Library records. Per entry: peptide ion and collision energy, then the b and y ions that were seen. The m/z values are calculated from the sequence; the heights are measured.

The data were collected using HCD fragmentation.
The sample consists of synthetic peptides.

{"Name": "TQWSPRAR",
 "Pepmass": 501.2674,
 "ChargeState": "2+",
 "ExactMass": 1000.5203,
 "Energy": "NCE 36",
 "mz": [175.119, 230.114, 246.156, 250.159, 293.675, 386.714, 402.257, 416.193, 450.744, 499.310, 503.225, 586.342, 756.379, 772.421, 827.416],
 "I": [39, 100, 13, 12, 11, 33, 1, 7, 31, 22, 4, 33, 51, 55, 7],
 "ion": ["y1", "b2", "y2", "y4 2+", "y5 2+", "y6 2+", "y3", "b3", "y7 2+", "y4", "b4", "y5", "b6", "y6", "b7"]}

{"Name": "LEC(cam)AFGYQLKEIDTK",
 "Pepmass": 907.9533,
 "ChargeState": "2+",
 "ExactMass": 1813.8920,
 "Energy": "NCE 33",
 "mz": [147.113, 243.134, 248.160, 363.187, 403.165, 474.202, 476.271, 597.822, 605.314, 621.270, 671.356, 678.292, 706.875, 733.409, 786.890, 841.355, 846.493, 851.411, 969.413, 974.552, 1082.498, 1137.615, 1194.636, 1210.593, 1339.635, 1341.705, 1412.742, 1452.719, 1567.746, 1572.773],
 "I": [21, 41, 100, 33, 55, 18, 19, 6, 26, 6, 12, 5, 5, 36, 28, 8, 25, 6, 7, 18, 5, 19, 67, 7, 11, 47, 17, 7, 14, 10],
 "ion": ["y1", "b2", "y2", "y3", "b3", "b4", "y4", "y10 2+", "y5", "b5", "y11 2+", "b6", "y12 2+", "y6", "y13 2+", "b7", "y7", "y14 2+", "b8", "y8", "b9", "y9", "y10", "b10", "b11", "y11", "y12", "b12", "b13", "y13"]}

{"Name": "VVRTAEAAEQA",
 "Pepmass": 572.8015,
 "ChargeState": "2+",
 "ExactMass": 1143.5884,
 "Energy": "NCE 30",
 "mz": [199.144, 218.114, 328.690, 347.156, 355.245, 364.208, 399.727, 418.193, 456.293, 464.248, 489.230, 527.330, 528.278, 656.373, 727.410, 798.447, 927.489, 946.459],
 "I": [2, 34, 2, 5, 5, 13, 19, 2, 3, 17, 1, 6, 2, 28, 52, 100, 91, 3],
 "ion": ["b2", "y2", "b6 2+", "y3", "b3", "b7 2+", "b8 2+", "y4", "b4", "b9 2+", "y5", "b5", "b10 2+", "b6", "b7", "b8", "b9", "y9"]}

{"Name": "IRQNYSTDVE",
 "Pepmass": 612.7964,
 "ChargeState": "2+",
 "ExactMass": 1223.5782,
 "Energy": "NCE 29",
 "mz": [148.060, 247.129, 270.192, 338.182, 381.698, 463.203, 489.736, 512.294, 539.270, 675.357, 762.389, 863.437, 978.464, 1077.532],
 "I": [31, 20, 3, 3, 9, 3, 20, 4, 2, 23, 12, 8, 100, 14],
 "ion": ["y1", "y2", "b2", "b5 2+", "b6 2+", "y4", "b8 2+", "b4", "b9 2+", "b5", "b6", "b7", "b8", "b9"]}

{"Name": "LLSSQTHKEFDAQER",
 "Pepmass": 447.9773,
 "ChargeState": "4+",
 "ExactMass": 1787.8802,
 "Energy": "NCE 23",
 "mz": [175.119, 227.175, 304.162, 432.220, 492.567, 503.257, 511.749, 521.578, 559.273, 580.278, 618.284, 630.802, 694.831, 738.347, 765.353, 781.863],
 "I": [1, 8, 2, 4, 5, 4, 2, 100, 30, 3, 3, 5, 3, 4, 2, 4],
 "ion": ["y1", "b2", "y2", "y3", "y12 3+", "y4", "y8 2+", "y13 3+", "y14 3+", "y9 2+", "y5", "y10 2+", "y11 2+", "y12 2+", "y6", "y13 2+"]}

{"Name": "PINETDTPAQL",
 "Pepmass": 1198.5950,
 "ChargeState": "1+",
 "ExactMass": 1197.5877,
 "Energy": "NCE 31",
 "mz": [211.144, 260.160, 325.187, 428.250, 454.230, 529.298, 555.277, 670.304, 771.352, 868.405, 939.442, 1067.500],
 "I": [21, 14, 66, 99, 79, 37, 46, 100, 86, 18, 17, 16],
 "ion": ["b2", "y2", "b3", "y4", "b4", "y5", "b5", "b6", "b7", "b8", "b9", "b10"]}

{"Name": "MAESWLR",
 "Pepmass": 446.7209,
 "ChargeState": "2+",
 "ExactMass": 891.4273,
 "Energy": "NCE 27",
 "mz": [175.119, 203.085, 288.203, 332.127, 381.201, 474.282, 561.314, 690.357, 761.394],
 "I": [11, 35, 5, 5, 1, 9, 44, 100, 95],
 "ion": ["y1", "b2", "y2", "b3", "y6 2+", "y3", "y4", "y5", "y6"]}

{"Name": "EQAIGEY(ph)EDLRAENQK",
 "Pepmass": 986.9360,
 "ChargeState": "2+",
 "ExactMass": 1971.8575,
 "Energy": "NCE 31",
 "mz": [147.113, 258.108, 275.171, 329.146, 389.214, 518.257, 589.294, 737.814, 745.395, 766.325, 822.867, 849.854, 858.385, 858.479, 922.415, 973.506, 1102.549, 1345.578, 1531.642, 1644.727],
 "I": [6, 40, 8, 95, 12, 6, 20, 11, 22, 100, 89, 8, 61, 29, 7, 24, 23, 19, 92, 11],
 "ion": ["y1", "b2", "y2", "b3", "y3", "y4", "y5", "y11 2+", "y6", "y12 2+", "y13 2+", "b14 2+", "y14 2+", "y7", "y15 2+", "y8", "y9", "y10", "y12", "y13"]}

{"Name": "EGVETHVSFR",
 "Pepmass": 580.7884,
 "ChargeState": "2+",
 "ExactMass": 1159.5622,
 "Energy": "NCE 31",
 "mz": [175.119, 187.071, 286.140, 322.187, 323.177, 373.701, 409.219, 415.182, 438.222, 487.756, 508.288, 516.267, 645.347, 653.289, 746.394, 752.357, 839.389, 875.437, 974.505, 986.458, 1031.527],
 "I": [29, 50, 23, 20, 23, 36, 88, 7, 26, 27, 77, 39, 87, 12, 99, 8, 4, 100, 10, 3, 6],
 "ion": ["y1", "b2", "b3", "y2", "y5 2+", "y6 2+", "y3", "b4", "y7 2+", "y8 2+", "y4", "y9 2+", "y5", "b6", "y6", "b7", "b8", "y7", "y8", "b9", "y9"]}

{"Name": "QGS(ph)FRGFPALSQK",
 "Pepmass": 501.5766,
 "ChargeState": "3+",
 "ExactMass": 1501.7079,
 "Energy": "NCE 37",
 "mz": [147.113, 186.087, 275.171, 322.192, 362.203, 475.287, 502.288, 546.325, 575.822, 643.377, 847.467],
 "I": [66, 4, 26, 50, 100, 75, 11, 88, 6, 100, 6],
 "ion": ["y1", "b2", "y2", "y6 2+", "y3", "y4", "y9 2+", "y5", "y10 2+", "y6", "y8"]}

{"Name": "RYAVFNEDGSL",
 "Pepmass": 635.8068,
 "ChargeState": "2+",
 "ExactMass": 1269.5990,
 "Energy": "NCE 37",
 "mz": [132.102, 219.134, 320.172, 376.198, 391.209, 440.719, 490.277, 637.346, 751.389, 880.431, 995.458, 1052.480, 1139.512],
 "I": [40, 30, 6, 3, 24, 5, 100, 61, 53, 22, 52, 30, 9],
 "ion": ["y1", "y2", "b2", "b6 2+", "b3", "b7 2+", "b4", "b5", "b6", "b7", "b8", "b9", "b10"]}

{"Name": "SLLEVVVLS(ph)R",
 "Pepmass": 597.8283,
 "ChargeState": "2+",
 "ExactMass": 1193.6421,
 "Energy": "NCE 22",
 "mz": [175.119, 201.123, 314.207, 342.117, 443.250, 455.201, 497.770, 542.318, 554.270, 641.387, 653.338, 740.455, 752.407, 881.449, 994.533],
 "I": [16, 84, 45, 21, 49, 19, 67, 48, 57, 34, 100, 13, 64, 64, 64],
 "ion": ["y1", "b2", "b3", "y2", "b4", "y3", "y8 2+", "b5", "y4", "b6", "y5", "b7", "y6", "y7", "y8"]}

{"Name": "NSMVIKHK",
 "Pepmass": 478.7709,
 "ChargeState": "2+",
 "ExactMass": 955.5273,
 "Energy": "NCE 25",
 "mz": [147.113, 202.082, 284.172, 333.123, 378.233, 405.718, 412.267, 421.749, 432.191, 525.351, 545.275, 624.419, 673.370, 755.460, 810.429, 842.492],
 "I": [41, 69, 56, 62, 34, 6, 31, 72, 53, 75, 19, 100, 9, 91, 9, 16],
 "ion": ["y1", "b2", "y2", "b3", "y6 2+", "b7 2+", "y3", "y7 2+", "b4", "y4", "b5", "y5", "b6", "y6", "b7", "y7"]}